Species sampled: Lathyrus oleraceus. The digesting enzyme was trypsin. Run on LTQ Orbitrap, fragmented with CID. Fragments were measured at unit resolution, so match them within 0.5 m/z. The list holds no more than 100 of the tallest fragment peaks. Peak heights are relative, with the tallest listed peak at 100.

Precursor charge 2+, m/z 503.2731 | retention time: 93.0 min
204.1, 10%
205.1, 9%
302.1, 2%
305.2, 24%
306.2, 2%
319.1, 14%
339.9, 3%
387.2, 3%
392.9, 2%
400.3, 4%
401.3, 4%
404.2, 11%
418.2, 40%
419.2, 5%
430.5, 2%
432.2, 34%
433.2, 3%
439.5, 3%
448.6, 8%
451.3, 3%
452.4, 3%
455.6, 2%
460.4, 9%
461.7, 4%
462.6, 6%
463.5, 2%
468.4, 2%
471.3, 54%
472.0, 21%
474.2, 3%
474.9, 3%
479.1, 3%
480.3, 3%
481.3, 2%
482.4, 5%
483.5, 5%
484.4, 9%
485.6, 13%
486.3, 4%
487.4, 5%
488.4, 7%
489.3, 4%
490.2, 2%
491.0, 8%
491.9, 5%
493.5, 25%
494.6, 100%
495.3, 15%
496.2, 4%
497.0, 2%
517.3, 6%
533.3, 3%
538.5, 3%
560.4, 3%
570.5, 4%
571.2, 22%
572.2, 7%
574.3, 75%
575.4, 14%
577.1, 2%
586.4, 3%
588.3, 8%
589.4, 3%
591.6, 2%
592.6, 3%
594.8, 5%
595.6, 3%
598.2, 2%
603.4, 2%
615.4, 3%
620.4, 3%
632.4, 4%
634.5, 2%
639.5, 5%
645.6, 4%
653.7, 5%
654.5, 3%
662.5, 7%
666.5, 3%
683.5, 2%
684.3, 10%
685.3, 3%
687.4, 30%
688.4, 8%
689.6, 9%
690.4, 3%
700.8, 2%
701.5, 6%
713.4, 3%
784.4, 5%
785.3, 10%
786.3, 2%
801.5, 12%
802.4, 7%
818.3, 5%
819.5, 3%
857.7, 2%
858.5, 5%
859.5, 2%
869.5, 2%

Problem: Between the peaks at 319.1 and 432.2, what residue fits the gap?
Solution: The gap equals 113.1 and corresponds to leucine or isoleucine (L/I), which has a residue mass of 113.1.

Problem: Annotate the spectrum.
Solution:
ion	m/z
y2 +GK	204.1
y3 +T	305.2
y4 +L	418.2
y5 +V	517.3
y6 +G	574.3
y7 +I	687.4
y8 +N	801.5
y9 +G	858.5
b3 +M(ox)GN	319.1
b4 +I	432.2
b6 +GV	588.3
y4-H2O	400.3
b3-NH3	302.1
b6-NH3	571.2
b7-NH3	684.3
b8-NH3	785.3
a4	404.2
precursor-H2O++	494.6
y4 13C	419.2
b4 13C	433.2
b6-NH3 13C	572.2
y6 13C	575.4
b6 13C	589.4
b7-NH3 13C	685.3
y7 13C	688.4
b8-NH3 13C	786.3

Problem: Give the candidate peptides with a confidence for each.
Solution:
  M(ox)GNIGVLTGK	near certain

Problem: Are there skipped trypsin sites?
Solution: Count: 0.

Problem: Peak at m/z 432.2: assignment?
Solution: mz=432.2; ion=b4; description=the first 4 residues (MGNI), charge 1+

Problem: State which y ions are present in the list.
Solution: y2, y3, y4, y5, y6, y7, y8 and y9.

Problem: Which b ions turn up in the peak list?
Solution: b3, b4 and b6.